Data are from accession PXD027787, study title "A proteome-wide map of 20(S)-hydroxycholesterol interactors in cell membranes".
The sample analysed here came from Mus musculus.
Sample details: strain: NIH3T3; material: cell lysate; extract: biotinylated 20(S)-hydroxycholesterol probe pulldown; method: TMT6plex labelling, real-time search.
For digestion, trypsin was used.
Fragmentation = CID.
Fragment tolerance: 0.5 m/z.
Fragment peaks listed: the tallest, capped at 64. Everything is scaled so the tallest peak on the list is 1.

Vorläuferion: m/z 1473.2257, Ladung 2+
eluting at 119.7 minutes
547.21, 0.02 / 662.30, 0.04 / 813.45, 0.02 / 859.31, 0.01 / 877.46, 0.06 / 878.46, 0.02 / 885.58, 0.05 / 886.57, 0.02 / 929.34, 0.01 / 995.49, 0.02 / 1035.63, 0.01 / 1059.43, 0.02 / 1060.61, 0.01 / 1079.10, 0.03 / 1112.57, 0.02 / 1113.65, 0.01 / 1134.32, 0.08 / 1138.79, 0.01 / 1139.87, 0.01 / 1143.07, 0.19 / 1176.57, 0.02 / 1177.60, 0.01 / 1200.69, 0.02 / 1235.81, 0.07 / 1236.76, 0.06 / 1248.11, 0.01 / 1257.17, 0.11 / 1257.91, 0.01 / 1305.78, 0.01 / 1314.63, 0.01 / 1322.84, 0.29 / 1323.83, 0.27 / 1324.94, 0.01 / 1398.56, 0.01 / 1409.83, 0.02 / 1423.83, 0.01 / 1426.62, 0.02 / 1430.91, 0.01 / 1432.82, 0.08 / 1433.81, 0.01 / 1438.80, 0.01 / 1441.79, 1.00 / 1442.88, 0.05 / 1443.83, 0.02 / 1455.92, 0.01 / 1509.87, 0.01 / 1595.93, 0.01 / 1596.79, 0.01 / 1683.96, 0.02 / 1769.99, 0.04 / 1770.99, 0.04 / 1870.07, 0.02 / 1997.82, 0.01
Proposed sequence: [Acetyl]-M[Oxidation]EDIDQSSLVSSSADSPPRPPPAFK[TMT6plex] - 0.90
Modifications: acetylation on the N-terminus, oxidation on M1 and a TMT 6/10/11-plex tag on K25; Chemical formula: C124[13C]4H202N31[15N]O45S; Calculated mass: 2944.4327 Da; Mass error: +1.4 ppm; Share of listed intensity explained: 40%; Bonds covered: 7 of 24; Taxon: Mus musculus
Fragment matches:
547.21, 0.02 unassigned / 662.30, 0.04 b5 / 813.45, 0.02 unassigned / 859.31, 0.01 unassigned / 877.46, 0.06 b7 / 878.46, 0.02 b7 M+1 / 885.58, 0.05 y6 / 886.57, 0.02 y6 M+1 / 929.34, 0.01 unassigned / 995.49, 0.02 unassigned / 1035.63, 0.01 unassigned / 1059.43, 0.02 unassigned / 1060.61, 0.01 unassigned / 1079.10, 0.03 unassigned / 1112.57, 0.02 unassigned / 1113.65, 0.01 unassigned / 1134.32, 0.08 unassigned / 1138.79, 0.01 y8 / 1139.87, 0.01 unassigned / 1143.07, 0.19 y20++ / 1176.57, 0.02 b10 / 1177.60, 0.01 b10 M+1 / 1200.69, 0.02 unassigned / 1235.81, 0.07 y9 / 1236.76, 0.06 y9 M+1 / 1248.11, 0.01 unassigned / 1257.17, 0.11 unassigned / 1257.91, 0.01 unassigned / 1305.78, 0.01 unassigned / 1314.63, 0.01 unassigned / 1322.84, 0.29 y10 / 1323.83, 0.27 y10 M+1 / 1324.94, 0.01 unassigned / 1398.56, 0.01 unassigned / 1409.83, 0.02 unassigned / 1423.83, 0.01 unassigned / 1426.62, 0.02 unassigned / 1430.91, 0.01 unassigned / 1432.82, 0.08 unassigned / 1433.81, 0.01 unassigned / 1438.80, 0.01 unassigned / 1441.79, 1.00 unassigned / 1442.88, 0.05 unassigned / 1443.83, 0.02 unassigned / 1455.92, 0.01 unassigned / 1509.87, 0.01 unassigned / 1595.93, 0.01 unassigned / 1596.79, 0.01 unassigned / 1683.96, 0.02 unassigned / 1769.99, 0.04 y15 / 1770.99, 0.04 y15 M+1 / 1870.07, 0.02 unassigned / 1997.82, 0.01 unassigned